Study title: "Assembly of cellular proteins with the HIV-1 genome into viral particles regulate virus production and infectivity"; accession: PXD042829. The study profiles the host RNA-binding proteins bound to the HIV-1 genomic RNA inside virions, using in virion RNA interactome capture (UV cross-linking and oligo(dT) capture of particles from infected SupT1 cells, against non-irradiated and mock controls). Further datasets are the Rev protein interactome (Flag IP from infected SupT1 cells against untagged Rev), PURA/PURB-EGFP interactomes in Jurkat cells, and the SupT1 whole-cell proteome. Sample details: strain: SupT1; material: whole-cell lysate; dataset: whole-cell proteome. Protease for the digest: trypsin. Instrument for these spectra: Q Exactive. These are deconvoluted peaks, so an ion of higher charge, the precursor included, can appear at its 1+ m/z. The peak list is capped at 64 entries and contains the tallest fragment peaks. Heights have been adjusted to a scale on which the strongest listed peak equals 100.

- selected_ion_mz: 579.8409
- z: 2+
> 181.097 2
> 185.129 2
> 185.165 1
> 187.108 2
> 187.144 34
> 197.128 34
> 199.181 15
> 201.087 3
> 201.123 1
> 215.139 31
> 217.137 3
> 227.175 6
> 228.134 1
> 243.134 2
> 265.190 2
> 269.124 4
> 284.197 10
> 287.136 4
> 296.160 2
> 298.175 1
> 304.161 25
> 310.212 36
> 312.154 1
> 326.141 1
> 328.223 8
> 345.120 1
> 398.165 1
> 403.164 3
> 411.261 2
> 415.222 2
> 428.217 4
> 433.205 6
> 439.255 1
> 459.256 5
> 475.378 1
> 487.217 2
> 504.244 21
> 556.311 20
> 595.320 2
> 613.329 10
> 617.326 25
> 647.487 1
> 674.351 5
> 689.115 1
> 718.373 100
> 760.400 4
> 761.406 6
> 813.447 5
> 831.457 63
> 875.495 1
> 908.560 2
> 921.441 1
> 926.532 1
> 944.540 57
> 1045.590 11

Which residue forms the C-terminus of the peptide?
Arginine, written R.

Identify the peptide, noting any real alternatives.
LTLLTLAEER
Chance of being right: 99%

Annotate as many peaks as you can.
185.129	LA internal
187.144	a2
197.128	b2-18
199.181	LL-28 internal
201.087	AE internal
215.139	b2
227.175	LL internal
287.136	y2-17
304.161	y2
310.212	b3-18
328.223	b3
415.222	TLAE internal
433.205	y3
487.217	y4-17
504.244	y4
617.326	y5
718.373	y6
813.447	y7-18
831.457	y7
926.532	y8-18
944.540	y8
1045.590	y9

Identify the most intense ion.
Ion y6 is the peak at m/z 718.373: the last 6 residues (TLAEER), charge 1+.

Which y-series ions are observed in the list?
y2, y3, y4, y5, y6, y7, y8 and y9.

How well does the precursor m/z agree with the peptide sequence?
The m/z should be 579.8401 in theory, so the error is +1.4 ppm.